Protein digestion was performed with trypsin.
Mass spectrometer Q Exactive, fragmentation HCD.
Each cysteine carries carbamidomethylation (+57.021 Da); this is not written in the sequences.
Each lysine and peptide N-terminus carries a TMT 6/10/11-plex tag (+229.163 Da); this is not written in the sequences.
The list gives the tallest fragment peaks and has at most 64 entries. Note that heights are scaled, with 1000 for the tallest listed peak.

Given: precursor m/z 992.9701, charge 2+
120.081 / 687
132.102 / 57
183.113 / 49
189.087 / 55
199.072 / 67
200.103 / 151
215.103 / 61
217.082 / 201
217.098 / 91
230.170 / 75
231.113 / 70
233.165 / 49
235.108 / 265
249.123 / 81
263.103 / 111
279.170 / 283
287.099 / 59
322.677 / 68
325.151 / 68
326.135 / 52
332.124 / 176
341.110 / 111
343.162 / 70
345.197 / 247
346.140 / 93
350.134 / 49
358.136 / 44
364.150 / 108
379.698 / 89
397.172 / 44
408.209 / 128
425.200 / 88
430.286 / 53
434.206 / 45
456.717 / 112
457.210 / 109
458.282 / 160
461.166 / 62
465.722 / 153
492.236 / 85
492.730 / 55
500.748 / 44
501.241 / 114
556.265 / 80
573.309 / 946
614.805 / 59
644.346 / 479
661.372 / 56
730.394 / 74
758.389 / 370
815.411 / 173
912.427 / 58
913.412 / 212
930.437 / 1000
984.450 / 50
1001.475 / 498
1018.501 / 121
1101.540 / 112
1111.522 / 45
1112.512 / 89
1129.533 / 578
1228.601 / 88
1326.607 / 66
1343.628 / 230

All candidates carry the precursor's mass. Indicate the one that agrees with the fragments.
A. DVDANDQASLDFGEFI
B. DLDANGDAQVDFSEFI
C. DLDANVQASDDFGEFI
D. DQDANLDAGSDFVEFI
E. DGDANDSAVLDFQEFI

DLDANGDAQVDFSEFI, candidate B. b and y ions matched in the spectrum: 4 for A, 14 for B, 8 for C, 8 for D and 4 for E.

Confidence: 0.99
Interpreted peaks: 120.081 [immonium F]; 132.102 [y1]; 189.087 [SE-CO internal]; 199.072 [SE-H2O internal]; 200.103 [AQ internal]; 215.103 [VD internal]; 217.082 [SE internal]; 217.098 [FS-H2O internal]; 230.170 [tag ion]; 235.108 [FS internal]; 263.103 [DF internal]; 279.170 [y2]; 287.099 [NGD internal]; 332.124 [DFS-H2O internal]; 343.162 [QVD internal]; 345.197 [b1]; 346.140 [FSE-H2O internal]; 350.134 [DFS internal]; 358.136 [DANG internal]; 364.150 [FSE internal]; 408.209 [y3]; 430.286 [a2]; 458.282 [b2]; 573.309 [b3]; 644.346 [b4]; 730.394 [a5]; 758.389 [b5]; 815.411 [b6]; 912.427 [b7-H2O]; 913.412 [b7-NH3]; 930.437 [b7]; 1001.475 [b8]; 1101.540 [a9]; 1111.522 [b9-H2O]; 1112.512 [b9-NH3]; 1129.533 [b9]; 1228.601 [b10]; 1326.607 [b11-NH3]; 1343.628 [b11]